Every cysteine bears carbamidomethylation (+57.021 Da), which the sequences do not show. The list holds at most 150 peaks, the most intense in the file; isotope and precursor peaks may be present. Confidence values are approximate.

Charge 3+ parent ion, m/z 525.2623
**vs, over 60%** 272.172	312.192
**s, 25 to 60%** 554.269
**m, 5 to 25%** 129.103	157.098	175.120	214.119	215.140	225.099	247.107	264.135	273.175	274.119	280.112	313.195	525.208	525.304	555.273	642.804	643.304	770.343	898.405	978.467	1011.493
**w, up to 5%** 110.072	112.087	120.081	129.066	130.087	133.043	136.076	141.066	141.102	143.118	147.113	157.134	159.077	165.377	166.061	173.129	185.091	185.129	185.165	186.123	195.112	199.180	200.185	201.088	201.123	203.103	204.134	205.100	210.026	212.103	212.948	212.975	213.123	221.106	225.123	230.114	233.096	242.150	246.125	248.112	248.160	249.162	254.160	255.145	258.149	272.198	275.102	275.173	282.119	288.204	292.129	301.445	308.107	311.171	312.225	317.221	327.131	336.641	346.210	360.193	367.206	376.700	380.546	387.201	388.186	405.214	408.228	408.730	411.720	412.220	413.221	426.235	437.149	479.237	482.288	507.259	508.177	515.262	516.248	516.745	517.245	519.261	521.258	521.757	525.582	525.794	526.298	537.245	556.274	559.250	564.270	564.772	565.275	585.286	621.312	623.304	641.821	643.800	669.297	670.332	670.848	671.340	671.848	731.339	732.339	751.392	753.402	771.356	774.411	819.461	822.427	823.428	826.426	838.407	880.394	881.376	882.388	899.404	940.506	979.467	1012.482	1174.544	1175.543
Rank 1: QYIQTDPANRDPR (likely, 75%); alternatively none of these (long shot, 25%)
Identified fragments:
m/z 112.09: immonium R-NH3
m/z 136.08: immonium Y
m/z 175.12: y1
m/z 254.16: y2-H2O
m/z 255.15: y2-NH3
m/z 264.14: a2
m/z 272.17: y2
m/z 273.18: y2 M+1
m/z 274.12: b2-H2O
m/z 275.10: b2-NH3
m/z 292.13: b2
m/z 387.20: y3
m/z 388.19: b3-NH3
m/z 405.21: b3
m/z 515.26: b4-H2O
m/z 516.25: b4-NH3
m/z 519.26: precursor-H2O+++
m/z 521.26: y9++
m/z 521.76: y9++ M+1
m/z 554.27: internal PANRD
m/z 555.27: internal PANRD M+1
m/z 556.27: internal PANRD M+2
m/z 585.29: y10++
m/z 642.80: b11-H2O++
m/z 643.30: b11-H2O++ M+1
m/z 643.80: b11-H2O++ M+2
m/z 731.34: b6-H2O
m/z 732.34: b6-H2O M+1

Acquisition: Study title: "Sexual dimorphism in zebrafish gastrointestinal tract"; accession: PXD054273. Sample origin: Danio rerio. Protease: trypsin. Mass spectrometer: Q Exactive HF. Fragmentation method: HCD.